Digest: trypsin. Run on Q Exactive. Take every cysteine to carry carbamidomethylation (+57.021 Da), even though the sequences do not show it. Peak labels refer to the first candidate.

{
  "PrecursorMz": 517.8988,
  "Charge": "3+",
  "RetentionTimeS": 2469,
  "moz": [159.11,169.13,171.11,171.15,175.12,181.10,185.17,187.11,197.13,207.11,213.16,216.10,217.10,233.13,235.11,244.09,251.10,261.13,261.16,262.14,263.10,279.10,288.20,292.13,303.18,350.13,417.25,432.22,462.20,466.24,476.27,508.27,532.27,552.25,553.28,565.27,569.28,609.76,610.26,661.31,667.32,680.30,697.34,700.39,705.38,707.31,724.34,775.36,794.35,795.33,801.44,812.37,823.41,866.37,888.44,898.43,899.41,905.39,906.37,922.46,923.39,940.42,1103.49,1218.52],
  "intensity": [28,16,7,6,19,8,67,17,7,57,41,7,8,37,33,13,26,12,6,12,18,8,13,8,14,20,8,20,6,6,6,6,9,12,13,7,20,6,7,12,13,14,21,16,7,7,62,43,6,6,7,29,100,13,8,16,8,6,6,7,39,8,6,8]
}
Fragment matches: 261.16 (y2), 432.22 (y4), 569.28 (y5), 697.34 (y7), 812.37 (y8), 940.42 (y9), 1103.49 (y10), 552.25 (y10²⁺), 1218.52 (y11), 609.76 (y11²⁺), 187.11 (b2), 794.35 (y8-H2O), 923.39 (y9-NH3), 462.20 (y9-NH3²⁺), 159.11 (a2), 244.09 (internal DGA), 350.13 (internal SFD), 610.26 (y11²⁺ iso1)
Match: VSFDYQDGAHGNNK
Assignment confidence: 99%
Lower-ranked matches: none found
Chemical formula: C66H94N20O24
Calculated monoisotopic mass: 1550.6750 Da
Matched intensity: 25%
Order taken from the database: V1-S2, G8-A9, G11-N12, N13-K14